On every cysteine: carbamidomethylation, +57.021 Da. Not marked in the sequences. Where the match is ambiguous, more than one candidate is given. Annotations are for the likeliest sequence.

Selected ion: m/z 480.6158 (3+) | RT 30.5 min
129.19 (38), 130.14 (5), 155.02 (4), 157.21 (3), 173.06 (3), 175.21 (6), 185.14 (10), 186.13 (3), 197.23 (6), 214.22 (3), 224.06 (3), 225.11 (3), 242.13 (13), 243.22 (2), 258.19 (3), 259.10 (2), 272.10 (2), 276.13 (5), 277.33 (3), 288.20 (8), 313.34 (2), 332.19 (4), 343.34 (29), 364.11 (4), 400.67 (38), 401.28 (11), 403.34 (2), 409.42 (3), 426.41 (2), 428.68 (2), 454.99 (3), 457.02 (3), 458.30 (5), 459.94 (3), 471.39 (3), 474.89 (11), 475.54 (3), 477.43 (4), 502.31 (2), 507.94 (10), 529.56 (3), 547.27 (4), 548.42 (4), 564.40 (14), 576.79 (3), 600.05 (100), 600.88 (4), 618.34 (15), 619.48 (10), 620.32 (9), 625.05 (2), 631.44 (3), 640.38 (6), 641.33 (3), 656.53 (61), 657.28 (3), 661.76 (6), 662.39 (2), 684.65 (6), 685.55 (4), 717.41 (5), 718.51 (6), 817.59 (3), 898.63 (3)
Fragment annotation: 175.21 = y(1); 276.13 = y(2); 343.34 = y(6)++; 400.67 = y(7)++; 458.30 = y(8)++; 507.94 = y(9)++; 564.40 = y(10)++; 600.05 = y(11)++; 656.53 = y(12)++; 242.13 = b(2); 313.34 = b(3); 426.41 = b(4); 640.38 = b(6); 474.89 = prec-H2O+++; 641.33 = b(6) 13C
Sequence: KLALVDDRPGVTR
Conf.: 99%
Other contenders: none
Modified residues: none
Monoisotopic mass: 1438.8256 Da
Intensity explained: 56%
Measured neutral mass: 1438.826 Da

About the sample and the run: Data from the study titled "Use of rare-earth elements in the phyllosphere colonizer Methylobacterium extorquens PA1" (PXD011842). Taxonomy: Methylorubrum extorquens PA1. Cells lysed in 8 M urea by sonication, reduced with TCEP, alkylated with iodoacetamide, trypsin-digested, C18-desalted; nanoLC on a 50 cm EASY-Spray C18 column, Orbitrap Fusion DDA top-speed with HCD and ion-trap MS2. Sample conditions: strain: PA1; material: bacterial cells. The peptides come from proteins digested with trypsin. Instrument used: Orbitrap Fusion. Fragmentation used: HCD. Fragment tolerance: 0.5 m/z.